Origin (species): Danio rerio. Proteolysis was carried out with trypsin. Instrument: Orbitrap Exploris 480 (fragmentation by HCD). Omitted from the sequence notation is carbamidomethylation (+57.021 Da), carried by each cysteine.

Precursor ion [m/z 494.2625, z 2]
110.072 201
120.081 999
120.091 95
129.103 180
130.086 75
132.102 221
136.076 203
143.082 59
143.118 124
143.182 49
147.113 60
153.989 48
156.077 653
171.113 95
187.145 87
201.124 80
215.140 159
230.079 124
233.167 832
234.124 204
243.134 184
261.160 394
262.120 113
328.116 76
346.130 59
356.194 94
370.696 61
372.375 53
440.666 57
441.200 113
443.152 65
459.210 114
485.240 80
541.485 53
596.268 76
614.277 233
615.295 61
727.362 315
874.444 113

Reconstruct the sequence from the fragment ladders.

Precursor at m/z 494.2625 and 2+, hence neutral mass 986.510 Da.

Here is the y series, read from the C-terminus and starting from water plus a proton (19.018):
y1 156.077: +137.059 = H
y3 356.194: +200.117 = possibly L/I + S, or T + V (order not shown)
y4 485.240: +129.046 = E
y5 614.277: +129.037 = E
y6 727.362: +113.085 = L/I
y7 874.444: +147.082 = F
End of the y ladder to MH+: 113.07 = L/I

Partial sequence: LFLEE<gap 200.117>H. Each L may be isoleucine.

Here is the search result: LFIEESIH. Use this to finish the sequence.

200.117 Da is SI, whose residues add up to 200.116.
The whole peptide comes to 986.507 Da, against 986.510 measured.

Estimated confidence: 99%
Peak labels: immonium F (120.08), a2 (233.17), y1 (156.08), b2 (261.16), y6 (727.36), y5 (614.28), immonium H (110.07), int. IE (243.13), int. IE-CO (215.14), int. IEES (459.21), y7 (874.44), y3 (356.19), y4 (485.24), int. SI (201.12), y5-H2O (596.27)